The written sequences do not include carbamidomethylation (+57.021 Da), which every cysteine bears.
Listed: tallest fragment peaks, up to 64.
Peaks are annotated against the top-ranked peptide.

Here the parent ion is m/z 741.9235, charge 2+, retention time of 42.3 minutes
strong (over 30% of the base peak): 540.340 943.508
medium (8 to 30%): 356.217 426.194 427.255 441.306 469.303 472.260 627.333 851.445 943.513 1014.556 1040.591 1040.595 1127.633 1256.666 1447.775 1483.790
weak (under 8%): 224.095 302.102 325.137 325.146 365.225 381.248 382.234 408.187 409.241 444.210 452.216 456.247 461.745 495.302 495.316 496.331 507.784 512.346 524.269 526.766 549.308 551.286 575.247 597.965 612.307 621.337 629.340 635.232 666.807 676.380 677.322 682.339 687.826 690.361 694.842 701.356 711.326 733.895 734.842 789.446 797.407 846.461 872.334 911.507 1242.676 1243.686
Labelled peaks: 356.217: b3, 427.255: int IELA, 441.306: a4, 469.303: b4, 472.260: y9 2+, 507.784: y10 2+, 512.346: a5, 540.340: b5, 676.380: y13-H2O 2+, 690.361: y6, 789.446: y7, 846.461: y8, 943.508: y9, 1014.556: y10, 1127.633: y11, 1256.666: y12
Potential peptides:
1. LIELAPGVTVDEVK (0.99)
Molecular formula: C67H115N15O22; Calculated monoisotopic mass: 1481.8341 Da; Error: -1.1 ppm; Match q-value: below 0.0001; Source protein: Succinyl-CoA:3-ketoacid-coenzyme A transferase subunit B (CCNA_00207, A0A0H3C682); Protein's organism: Caulobacter vibrioides; Observed mass: 1481.832 Da

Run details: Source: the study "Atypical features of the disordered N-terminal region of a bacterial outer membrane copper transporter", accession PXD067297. The sample derives from Caulobacter vibrioides NA1000. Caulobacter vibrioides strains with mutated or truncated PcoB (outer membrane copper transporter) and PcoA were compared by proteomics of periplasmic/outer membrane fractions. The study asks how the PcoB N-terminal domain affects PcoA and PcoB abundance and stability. Conditions of this sample: strain: NA1000; medium: PYE. Peptides were produced with trypsin as the protease. What were the spectra measured on? timsTOF Pro.